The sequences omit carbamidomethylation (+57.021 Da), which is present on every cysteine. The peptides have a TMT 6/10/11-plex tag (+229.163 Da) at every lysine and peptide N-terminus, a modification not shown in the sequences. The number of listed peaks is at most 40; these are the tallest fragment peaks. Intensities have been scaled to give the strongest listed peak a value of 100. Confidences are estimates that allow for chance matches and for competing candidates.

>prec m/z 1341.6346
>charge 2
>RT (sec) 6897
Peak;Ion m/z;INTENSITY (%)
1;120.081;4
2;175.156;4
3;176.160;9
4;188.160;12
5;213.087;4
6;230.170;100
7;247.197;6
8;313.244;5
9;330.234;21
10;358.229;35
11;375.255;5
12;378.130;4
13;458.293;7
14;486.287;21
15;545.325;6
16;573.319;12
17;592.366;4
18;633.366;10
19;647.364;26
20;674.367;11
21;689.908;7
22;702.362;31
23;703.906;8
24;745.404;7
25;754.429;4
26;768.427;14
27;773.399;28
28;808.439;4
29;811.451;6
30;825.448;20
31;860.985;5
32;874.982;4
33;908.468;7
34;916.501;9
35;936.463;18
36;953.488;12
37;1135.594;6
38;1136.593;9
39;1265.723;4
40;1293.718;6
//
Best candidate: QQSEAYKIENVT[Phospho]EFDDEV - 0.99
Molecular formula: C108[13C]8H179N24[15N]2O44P
Monoisotopic mass: 2681.2515 Da
Share of listed intensity explained: 72%
Backbone bonds with an ion: 10 of 17
Protein match: Uncharacterized protein (PF3D7_1214900, Q8I5Q7)
Position in protein: 228-245
Species: Plasmodium falciparum
Neutral mass: 2681.255 Da
Identified fragments: 230.170 intact tag, 358.229 b1, 702.362 b4, 773.399 b5, 330.234 a1, 486.287 b2, 825.448 b10^2, 936.463 b6, 768.427 b9^2, 573.319 b3, 674.367 a4, 916.501 b12-H3PO4^2, 458.293 a2, 908.468 a6, 745.404 a5, 1293.718 b7, 545.325 a3, 120.081 immonium F, 874.982 b11^2, 1265.723 a7, 592.366 internal-AYK, 378.130 internal-FDD

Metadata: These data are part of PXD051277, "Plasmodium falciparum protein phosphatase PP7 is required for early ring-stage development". Species sampled: Plasmodium falciparum 3D7. The enzyme used for digestion was trypsin. Precursors were fragmented using HCD; instrument: Orbitrap Eclipse.